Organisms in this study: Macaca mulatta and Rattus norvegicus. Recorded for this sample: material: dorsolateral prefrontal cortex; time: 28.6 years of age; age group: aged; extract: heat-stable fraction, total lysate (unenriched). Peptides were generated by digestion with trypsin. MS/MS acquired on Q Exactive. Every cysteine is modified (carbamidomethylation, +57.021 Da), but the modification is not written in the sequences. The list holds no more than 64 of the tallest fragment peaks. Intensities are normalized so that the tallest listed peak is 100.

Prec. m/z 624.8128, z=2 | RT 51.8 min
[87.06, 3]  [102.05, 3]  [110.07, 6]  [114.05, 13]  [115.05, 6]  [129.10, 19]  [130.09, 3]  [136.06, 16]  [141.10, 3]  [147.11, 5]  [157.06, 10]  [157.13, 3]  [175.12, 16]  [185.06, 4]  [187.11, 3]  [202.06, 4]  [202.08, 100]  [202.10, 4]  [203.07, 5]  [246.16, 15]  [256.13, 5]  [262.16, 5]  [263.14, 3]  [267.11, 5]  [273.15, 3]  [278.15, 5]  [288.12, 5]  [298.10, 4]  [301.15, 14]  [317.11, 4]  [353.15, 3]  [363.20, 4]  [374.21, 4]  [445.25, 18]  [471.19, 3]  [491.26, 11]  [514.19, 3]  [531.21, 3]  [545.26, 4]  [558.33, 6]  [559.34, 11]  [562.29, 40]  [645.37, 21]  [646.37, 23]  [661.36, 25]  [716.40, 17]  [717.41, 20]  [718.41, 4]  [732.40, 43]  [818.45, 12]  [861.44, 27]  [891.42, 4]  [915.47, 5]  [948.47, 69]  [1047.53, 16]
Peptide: SNVSEAVAQSTR (prob. 0.99)
Chemical formula: C49H85N17O21
Calculated monoisotopic mass: 1247.6106 Da
Mass error: +0.4 ppm
Bond coverage: 9 of 11
Species: Macaca mulatta
Residues the ladder does not order: S1-N2, S10-T11
Peaks accounted for: y1 (175.12), y3 (363.20), y4 (491.26), y5 (562.29), y6 (661.36), y7 (732.40), y8 (861.44), y9 (948.47), y10 (1047.53), b2 (202.08), b3 (301.15), y5-NH3 (545.26), b2-NH3 (185.06), a3 (273.15), int VS (187.11), int SEA (288.12), imm N (87.06), imm E (102.05)